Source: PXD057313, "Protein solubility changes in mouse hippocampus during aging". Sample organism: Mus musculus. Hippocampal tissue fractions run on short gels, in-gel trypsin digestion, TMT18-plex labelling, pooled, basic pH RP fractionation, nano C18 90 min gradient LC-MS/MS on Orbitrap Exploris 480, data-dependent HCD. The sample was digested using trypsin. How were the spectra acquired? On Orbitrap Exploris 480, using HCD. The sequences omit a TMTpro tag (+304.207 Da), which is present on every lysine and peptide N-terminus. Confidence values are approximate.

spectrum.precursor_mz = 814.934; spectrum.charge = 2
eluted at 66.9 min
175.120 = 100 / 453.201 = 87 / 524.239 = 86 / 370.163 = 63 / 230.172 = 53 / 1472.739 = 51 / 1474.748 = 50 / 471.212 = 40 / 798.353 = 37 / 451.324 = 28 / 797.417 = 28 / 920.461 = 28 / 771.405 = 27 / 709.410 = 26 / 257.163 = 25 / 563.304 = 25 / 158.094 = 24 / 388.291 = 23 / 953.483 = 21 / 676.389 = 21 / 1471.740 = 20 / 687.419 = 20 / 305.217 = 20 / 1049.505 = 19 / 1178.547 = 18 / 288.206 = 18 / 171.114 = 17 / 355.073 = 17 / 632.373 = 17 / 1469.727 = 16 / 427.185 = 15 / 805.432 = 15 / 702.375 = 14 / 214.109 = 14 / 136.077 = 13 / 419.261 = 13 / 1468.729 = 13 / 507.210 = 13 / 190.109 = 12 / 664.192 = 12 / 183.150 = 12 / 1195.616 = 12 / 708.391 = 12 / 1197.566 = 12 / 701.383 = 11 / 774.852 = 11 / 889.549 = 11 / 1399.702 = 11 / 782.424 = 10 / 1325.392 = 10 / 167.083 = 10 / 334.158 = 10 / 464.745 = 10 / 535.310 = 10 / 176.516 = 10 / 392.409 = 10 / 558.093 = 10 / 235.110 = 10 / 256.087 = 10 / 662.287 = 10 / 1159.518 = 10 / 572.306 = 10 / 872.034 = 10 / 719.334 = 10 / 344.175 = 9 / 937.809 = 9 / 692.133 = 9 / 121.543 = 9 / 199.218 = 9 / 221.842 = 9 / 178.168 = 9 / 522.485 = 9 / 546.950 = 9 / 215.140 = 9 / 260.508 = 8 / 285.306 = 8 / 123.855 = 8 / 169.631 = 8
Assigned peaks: 451.324 -> y1, 709.410 -> y3, 953.483 -> y5, 1195.616 -> y7, 563.304 -> b2, 676.389 -> b3, 805.432 -> b4, 920.461 -> b5, 1049.505 -> b6, 1178.547 -> b7, 535.310 -> a2, 305.217 -> tag ion
Proposed sequence: EEIEDEEK
Chance of being right: 90%
Alternative assignments: none
Elemental formula: C57[13C]14H115N11[15N]4O27 | Monoisotopic mass: 1627.8438 Da | Explained intensity: 16% | Taxon: Mus musculus | Observed mass: 1627.853 Da